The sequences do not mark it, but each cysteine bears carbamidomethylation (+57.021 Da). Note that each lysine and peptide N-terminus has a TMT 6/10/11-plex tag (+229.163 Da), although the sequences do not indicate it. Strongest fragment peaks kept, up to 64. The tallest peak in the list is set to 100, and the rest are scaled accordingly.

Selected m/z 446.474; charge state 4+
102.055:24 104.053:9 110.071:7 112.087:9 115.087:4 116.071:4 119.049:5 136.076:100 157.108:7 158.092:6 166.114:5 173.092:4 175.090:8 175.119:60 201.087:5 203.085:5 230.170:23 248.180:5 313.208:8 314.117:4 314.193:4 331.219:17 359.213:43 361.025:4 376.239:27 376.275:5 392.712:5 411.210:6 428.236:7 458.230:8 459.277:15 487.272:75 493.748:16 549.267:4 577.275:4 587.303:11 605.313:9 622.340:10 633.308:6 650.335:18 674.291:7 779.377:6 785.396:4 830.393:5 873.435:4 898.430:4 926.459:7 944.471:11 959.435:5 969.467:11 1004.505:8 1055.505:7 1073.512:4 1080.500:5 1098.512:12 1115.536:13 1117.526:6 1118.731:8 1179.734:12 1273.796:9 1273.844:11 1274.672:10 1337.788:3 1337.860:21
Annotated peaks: 136.076: Imm-Y | 487.272: b2 | 175.119: y1 | 359.213: b1 | 102.055: Imm-E | 230.170: tag ion | 650.335: b3 | 331.219: y2 | 493.748: y8-H2O(2+) | 459.277: a2 | 1115.536: y9-H2O | 622.340: a3 | 104.053: Imm-M | 112.087: Imm-R-NH3 | 313.208: y2-H2O | 1004.505: y8 | 458.230: y7-H2O(2+) | 175.090: int(AM-CO) | 157.108: y1-H2O | 428.236: y3-H2O | 779.377: b4 | 158.092: y1-NH3 | 633.308: b3-NH3 | 203.085: int(AM) | 201.087: int(EA) | 392.712: y6-H2O(2+) | 166.114: y2(2+) | 785.396: y6-NH3 | 314.193: y2-NH3 | 173.092: int(EA-CO)
Rank 1: EQYEAMAERN[+0.9840]RR
Confidence: 99%
Not ruled out: none
Modifications: deamidation on N10
Matched intensity: 67%
Species: Homo sapiens
Residues the ladder does not order: A5-N10

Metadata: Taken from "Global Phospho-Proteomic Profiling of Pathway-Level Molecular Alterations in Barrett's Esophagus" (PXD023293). The sample under study is from Homo sapiens. Sample details: material: esophageal biopsy; multiplexed: Barrett's esophagus, paired adjacent normal and non-Barrett's control biopsies. The proteins underwent trypsin digestion. MS instrument: Q Exactive HF-X. Fragment m/z values are singly charged equivalents where a charge could be assigned, and as recorded otherwise.